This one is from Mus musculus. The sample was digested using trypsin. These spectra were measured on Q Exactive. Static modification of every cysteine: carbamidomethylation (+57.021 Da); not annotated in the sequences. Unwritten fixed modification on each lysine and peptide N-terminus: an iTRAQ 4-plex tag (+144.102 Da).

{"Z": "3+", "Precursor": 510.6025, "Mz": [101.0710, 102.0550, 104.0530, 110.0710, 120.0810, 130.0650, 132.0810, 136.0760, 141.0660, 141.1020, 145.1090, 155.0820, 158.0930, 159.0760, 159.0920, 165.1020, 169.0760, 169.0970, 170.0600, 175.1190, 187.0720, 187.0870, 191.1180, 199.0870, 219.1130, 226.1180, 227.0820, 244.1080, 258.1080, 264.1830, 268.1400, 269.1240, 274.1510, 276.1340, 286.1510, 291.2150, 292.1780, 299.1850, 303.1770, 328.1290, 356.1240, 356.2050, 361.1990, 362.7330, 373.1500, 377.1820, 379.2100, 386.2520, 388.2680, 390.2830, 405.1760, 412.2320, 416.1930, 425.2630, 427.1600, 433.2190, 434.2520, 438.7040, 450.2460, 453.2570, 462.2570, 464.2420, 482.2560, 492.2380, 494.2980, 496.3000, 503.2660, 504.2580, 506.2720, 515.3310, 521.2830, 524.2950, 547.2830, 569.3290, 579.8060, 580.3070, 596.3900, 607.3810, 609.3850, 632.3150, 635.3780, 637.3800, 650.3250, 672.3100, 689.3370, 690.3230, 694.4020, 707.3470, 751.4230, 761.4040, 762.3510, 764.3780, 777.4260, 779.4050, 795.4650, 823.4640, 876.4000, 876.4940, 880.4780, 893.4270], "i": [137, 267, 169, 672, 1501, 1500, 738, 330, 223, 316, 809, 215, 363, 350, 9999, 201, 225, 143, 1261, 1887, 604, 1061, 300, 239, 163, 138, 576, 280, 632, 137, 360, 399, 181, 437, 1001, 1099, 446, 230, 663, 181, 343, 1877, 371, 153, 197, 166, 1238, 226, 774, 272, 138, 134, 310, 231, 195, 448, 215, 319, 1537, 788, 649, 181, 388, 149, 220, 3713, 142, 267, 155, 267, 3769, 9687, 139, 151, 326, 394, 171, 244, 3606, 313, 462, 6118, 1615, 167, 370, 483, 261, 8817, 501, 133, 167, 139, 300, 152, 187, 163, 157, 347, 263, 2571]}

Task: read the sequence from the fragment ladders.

For precursor m/z 510.6025 and charge 3+: neutral mass 1528.786 Da.

Reading from the C-terminal end, the y series starts at water plus a proton (19.018):
y1 175.1190: +156.1012 = R
y2 303.1770: +128.0580 = Q
y3 450.2460: +147.0690 = F
y4 521.2830: +71.0370 = A
y5 650.3250: +129.0420 = E
y6 707.3470: +57.0220 = G
y7 893.4270: +186.0800 = W
MH+ minus the last y ion: 636.37 = residues left unassigned

From a start of one proton (1.007), the b ions read from the N-terminal end:
b2 299.1850: +298.1777 = a gap that may be G + P, after taking off the terminal +144.10 (this step gives no order)
b3 356.2050: +57.0200 = G
b4 453.2570: +97.0520 = P
b5 524.2950: +71.0380 = A
b6 637.3800: +113.0850 = L/I
b7 823.4640: +186.0840 = W
b8 880.4780: +57.0140 = G

From these steps alone: [gap 298.1777]GPALWGEAFQR. L stands for leucine or isoleucine, which have the same mass.

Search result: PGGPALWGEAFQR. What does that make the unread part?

The gap of 298.1777 is (+144.10)-PG, calculated 298.176.
Peptide mass: 1528.791 Da (calculated).

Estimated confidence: firm
Peak identities: 101.07 immonium Q, 102.06 immonium E, 120.08 immonium F, 141.10 internal PA-CO, 145.11 cleaved tag, 155.08 internal GP, 158.09 y1-NH3, 159.08 internal GE-CO, 159.09 immonium W, 169.10 internal PA, 175.12 y1, 187.07 internal GE, 191.12 internal AF-CO, 219.11 internal AF, 226.12 internal GPA, 244.11 internal WG, 258.11 internal GEA, 276.13 internal FQ, 286.15 y2-NH3, 299.19 b2, 303.18 y2, 356.21 b3, 373.15 internal WGE, 405.18 internal GEAF, 425.26 a4, 433.22 y3-NH3, 438.70 y7-NH3++, 450.25 y3, 453.26 b4, 496.30 a5, 504.26 y4-NH3, 521.28 y4, 524.30 b5, 609.39 a6, 632.32 y5-H2O, 637.38 b6, 650.33 y5, 689.34 y6-H2O, 690.32 y6-NH3, 707.35 y6, 795.47 a7, 823.46 b7, 876.40 y7-NH3, 880.48 b8, 893.43 y7